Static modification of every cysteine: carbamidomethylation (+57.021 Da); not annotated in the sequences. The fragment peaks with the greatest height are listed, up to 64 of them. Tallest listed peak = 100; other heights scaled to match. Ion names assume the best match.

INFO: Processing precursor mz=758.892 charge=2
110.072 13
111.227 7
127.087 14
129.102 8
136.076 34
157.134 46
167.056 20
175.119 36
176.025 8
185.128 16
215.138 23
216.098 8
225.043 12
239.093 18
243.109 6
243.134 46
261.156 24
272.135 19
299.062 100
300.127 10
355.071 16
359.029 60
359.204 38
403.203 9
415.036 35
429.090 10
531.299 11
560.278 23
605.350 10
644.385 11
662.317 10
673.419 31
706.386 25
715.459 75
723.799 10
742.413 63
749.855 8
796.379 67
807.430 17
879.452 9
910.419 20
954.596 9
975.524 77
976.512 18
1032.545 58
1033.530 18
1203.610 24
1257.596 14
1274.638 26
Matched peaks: 975.524 y9, 1032.545 y10, 243.134 b2, 359.204 y3, 175.119 y1, 1274.638 y13, 706.386 y6, 1203.610 y12, 215.138 a2, 807.430 y7, 300.127 int(AGNG), 243.109 int(AGN)
Possible identities:
1. IEAGNGPATTFVSPR: 0.99
PTMs: none | Formula: C66H105N19O22

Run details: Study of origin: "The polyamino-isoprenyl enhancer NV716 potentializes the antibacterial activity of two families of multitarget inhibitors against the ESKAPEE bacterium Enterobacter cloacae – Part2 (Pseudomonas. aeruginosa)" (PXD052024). Organism: Pseudomonas aeruginosa BWHPSA046. Sample conditions: strain: PAO1; material: total cell lysate; extract: streptavidin enrichment of desthiobiotin-clicked proteins. Protease: trypsin. What were the spectra measured on? Q Exactive Plus. Where isotope peaks gave a fragment's charge, it was converted to its singly charged m/z.